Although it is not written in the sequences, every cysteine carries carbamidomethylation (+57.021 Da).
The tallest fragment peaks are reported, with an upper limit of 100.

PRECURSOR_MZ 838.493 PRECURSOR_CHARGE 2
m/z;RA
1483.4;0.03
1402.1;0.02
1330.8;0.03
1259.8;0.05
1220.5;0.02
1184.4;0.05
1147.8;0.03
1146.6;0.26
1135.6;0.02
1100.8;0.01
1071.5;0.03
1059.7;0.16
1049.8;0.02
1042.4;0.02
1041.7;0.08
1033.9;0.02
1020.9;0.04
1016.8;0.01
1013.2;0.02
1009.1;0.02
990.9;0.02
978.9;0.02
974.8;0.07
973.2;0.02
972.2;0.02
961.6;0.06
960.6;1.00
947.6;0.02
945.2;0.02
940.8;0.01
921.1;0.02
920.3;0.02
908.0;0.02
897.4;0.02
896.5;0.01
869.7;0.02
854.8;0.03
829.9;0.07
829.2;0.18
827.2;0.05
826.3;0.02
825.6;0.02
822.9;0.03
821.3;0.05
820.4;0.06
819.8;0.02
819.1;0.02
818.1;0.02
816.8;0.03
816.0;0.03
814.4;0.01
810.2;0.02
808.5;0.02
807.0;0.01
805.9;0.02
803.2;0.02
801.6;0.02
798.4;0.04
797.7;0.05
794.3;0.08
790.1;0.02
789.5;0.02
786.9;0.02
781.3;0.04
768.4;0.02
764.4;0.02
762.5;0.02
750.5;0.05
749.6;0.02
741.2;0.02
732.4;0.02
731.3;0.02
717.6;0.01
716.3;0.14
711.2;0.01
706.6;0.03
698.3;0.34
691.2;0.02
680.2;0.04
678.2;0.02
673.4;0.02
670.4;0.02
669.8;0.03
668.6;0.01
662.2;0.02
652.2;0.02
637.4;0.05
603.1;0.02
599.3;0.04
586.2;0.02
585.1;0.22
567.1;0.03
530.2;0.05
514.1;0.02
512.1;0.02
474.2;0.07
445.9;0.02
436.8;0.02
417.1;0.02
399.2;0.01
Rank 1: LTMALSVPLLYSLVR (prob. 99%)
Formula: C78H134N18O20S
Backbone bonds with an ion: 8 of 14
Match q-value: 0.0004
Observed mass: 1674.971 Da
Order taken from the database: L1-M3, P8-L9, S12-R15
Identified fragments:
m/z 474.2: y4
m/z 637.4: y5
m/z 750.5: y6
m/z 960.6: y8
m/z 1059.7: y9
m/z 1146.6: y10
m/z 1259.8: y11
m/z 1330.8: y12
m/z 530.2: b5
m/z 716.3: b7
m/z 1041.7: y9-H2O
m/z 599.3: b6-H2O
m/z 698.3: b7-H2O
m/z 829.2: p-H2O^2
m/z 961.6: y8 isotope
m/z 1147.8: y10 isotope

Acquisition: Organisms in this study: Mus musculus and Rattus norvegicus. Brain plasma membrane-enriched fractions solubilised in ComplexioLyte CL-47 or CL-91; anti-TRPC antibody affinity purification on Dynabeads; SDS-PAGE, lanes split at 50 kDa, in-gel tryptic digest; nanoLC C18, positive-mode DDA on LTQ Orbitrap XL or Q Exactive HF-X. Conditions of this sample: material: brain plasma membrane-enriched fraction; extract: solubilised in ComplexioLyte CL-91. The proteins underwent trypsin digestion. Frag. method: CID. Fragment tolerance: 0.5 m/z.